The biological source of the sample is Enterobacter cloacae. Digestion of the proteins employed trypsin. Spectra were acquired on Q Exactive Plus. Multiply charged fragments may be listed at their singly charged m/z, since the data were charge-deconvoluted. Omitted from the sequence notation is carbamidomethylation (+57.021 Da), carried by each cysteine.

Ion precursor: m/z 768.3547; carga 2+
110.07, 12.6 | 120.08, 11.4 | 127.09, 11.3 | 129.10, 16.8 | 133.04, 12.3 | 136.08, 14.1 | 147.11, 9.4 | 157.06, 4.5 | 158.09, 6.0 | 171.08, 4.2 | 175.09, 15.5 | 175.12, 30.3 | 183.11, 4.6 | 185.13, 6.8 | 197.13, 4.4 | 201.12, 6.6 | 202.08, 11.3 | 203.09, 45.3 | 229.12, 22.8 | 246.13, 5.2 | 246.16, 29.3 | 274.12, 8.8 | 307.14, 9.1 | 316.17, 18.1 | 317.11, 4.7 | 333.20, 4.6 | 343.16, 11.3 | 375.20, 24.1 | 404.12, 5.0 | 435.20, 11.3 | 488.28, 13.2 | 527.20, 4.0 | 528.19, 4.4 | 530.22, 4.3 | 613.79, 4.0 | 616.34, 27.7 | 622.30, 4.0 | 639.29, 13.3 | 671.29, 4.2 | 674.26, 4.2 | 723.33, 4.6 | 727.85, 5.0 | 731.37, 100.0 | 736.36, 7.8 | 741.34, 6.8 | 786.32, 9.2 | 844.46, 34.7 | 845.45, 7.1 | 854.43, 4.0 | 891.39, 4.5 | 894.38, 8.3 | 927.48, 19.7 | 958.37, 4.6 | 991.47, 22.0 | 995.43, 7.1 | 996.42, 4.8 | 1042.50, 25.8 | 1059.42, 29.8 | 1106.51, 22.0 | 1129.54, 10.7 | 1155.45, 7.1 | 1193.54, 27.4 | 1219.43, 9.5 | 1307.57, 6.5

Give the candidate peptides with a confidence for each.
- LDNSDM(+15.99)IDQLEAR, 99%

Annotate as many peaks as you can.
y1-17 (158.09) | y1 (175.12) | a2 (201.12) | NS internal (202.08) | b2 (229.12) | y2 (246.16) | DNS internal (317.11) | b3 (343.16) | y3 (375.20) | y4 (488.28) | b5-18 (527.20) | b5-17 (528.19) | y5 (616.34) | b6-18 (674.26) | y6 (731.37) | parent-64^2+ (736.36) | b7-64 (741.34) | y7 (844.46) | y8-64 (927.48) | y8 (991.47) | y9 (1106.51) | y10 (1193.54) | y11 (1307.57)

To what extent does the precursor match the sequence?
+1.0 ppm, based on a calculated m/z of 768.3539.

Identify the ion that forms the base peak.
Ion y6 is the peak at m/z 731.37: the last 6 residues (DQLEAR), charge 1+.